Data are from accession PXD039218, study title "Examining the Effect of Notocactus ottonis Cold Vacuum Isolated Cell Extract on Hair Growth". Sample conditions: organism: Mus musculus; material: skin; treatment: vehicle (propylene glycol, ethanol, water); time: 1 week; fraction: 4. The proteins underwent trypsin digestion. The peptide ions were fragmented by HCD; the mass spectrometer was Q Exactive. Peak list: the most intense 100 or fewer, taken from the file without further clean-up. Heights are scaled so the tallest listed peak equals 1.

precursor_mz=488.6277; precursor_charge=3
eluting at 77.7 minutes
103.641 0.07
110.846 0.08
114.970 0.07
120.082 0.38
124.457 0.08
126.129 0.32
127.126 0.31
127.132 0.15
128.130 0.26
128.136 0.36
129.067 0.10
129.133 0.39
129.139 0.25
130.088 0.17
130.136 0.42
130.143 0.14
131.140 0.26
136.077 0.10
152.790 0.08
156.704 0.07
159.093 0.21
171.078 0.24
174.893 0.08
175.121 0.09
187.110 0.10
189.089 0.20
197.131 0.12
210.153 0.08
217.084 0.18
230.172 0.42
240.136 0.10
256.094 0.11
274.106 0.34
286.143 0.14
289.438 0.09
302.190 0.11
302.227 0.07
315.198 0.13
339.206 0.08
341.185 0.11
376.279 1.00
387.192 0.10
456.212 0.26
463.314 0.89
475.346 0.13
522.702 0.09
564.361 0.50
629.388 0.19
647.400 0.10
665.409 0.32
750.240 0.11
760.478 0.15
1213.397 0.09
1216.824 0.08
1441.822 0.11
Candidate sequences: {"TDGLVSLLTTSK[+229.1629]": "99%"}
Calculated mass: 1462.8446 Da; Intensity explained: 66%; Protein match: Galactokinase (Galk1, Q9R0N0); Precursor neutral mass: 1462.861 Da; Stretches of unproven order: T1-D2, V5-L8
Explained peaks: 126.129 -> reporter, 127.126 -> reporter, 127.132 -> reporter, 128.130 -> reporter, 128.136 -> reporter, 129.133 -> reporter, 129.139 -> reporter, 130.136 -> reporter, 130.143 -> reporter, 131.140 -> reporter, 187.110 -> internal VS, 189.089 -> a2, 217.084 -> b2, 230.172 -> whole tag, 256.094 -> b3-H2O, 274.106 -> b3, 286.143 -> internal DGL, 376.279 -> y1, 387.192 -> b4, 463.314 -> y2, 564.361 -> y3, 647.400 -> y4-H2O, 665.409 -> y4, 760.478 -> y5-H2O